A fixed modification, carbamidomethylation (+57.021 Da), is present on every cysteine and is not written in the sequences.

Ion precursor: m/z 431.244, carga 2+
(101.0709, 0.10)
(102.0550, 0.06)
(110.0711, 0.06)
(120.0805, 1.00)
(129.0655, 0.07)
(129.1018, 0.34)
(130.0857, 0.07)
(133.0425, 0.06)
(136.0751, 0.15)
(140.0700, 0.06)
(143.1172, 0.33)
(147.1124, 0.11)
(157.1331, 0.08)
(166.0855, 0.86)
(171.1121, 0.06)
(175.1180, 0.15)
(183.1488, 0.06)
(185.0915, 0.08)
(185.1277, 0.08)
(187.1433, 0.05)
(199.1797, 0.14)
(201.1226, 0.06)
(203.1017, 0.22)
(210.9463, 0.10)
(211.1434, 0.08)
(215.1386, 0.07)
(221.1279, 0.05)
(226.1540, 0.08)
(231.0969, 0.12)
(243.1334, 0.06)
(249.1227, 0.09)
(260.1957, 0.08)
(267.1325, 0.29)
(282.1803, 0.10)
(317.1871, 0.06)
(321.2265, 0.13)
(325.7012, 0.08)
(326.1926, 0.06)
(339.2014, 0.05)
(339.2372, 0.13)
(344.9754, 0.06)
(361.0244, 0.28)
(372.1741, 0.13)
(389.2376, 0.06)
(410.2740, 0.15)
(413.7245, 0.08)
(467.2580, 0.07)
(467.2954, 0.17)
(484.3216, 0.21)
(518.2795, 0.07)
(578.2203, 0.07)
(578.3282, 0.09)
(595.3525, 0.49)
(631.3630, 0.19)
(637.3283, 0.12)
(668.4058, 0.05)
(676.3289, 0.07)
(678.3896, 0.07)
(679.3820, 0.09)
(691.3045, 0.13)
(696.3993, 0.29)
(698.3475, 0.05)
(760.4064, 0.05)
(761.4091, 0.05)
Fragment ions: 166.0855 y1 | 267.1325 y2 | 226.1540 b2 | 339.2372 b3 | 410.2740 b4 | 467.2954 b5 | 595.3525 b6 | 696.3993 b7 | 249.1227 y2-H2O | 321.2265 b3-H2O | 578.3282 b6-NH3 | 678.3896 b7-H2O | 668.4058 a7 | 129.0655 internal AG | 157.1331 internal LA-CO | 183.1488 internal PL-CO | 185.1277 internal LA | 211.1434 internal PL | 282.1803 internal PLA | 339.2014 internal PLAG | 467.2580 internal PLAGQ | 101.0709 imm(Q) | 120.0805 imm(F)
Call: KPLAGQTF
Certainty: 99%
Mods: none | Chemical formula: C40H64N10O11 | Calculated mass: 860.4756 Da | Explained intensity: 51% | Backbone bonds with an ion: 6 of 7 | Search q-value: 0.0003 | From protein: Four and a half LIM domains protein 2-like (LOC116299766, A0A6P8IAU5) | Residues: 36-43 | Peptide ends: one end was not made by the enzyme | Stretches of unproven order: K1-P2

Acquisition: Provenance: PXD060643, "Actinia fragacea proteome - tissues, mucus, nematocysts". The sample is from Actinia fragacea. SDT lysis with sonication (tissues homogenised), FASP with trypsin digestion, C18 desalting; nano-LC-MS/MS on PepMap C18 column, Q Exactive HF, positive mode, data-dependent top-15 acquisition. Protein digestion was performed with trypsin. The spectra come from Q Exactive HF, and fragmentation was by HCD.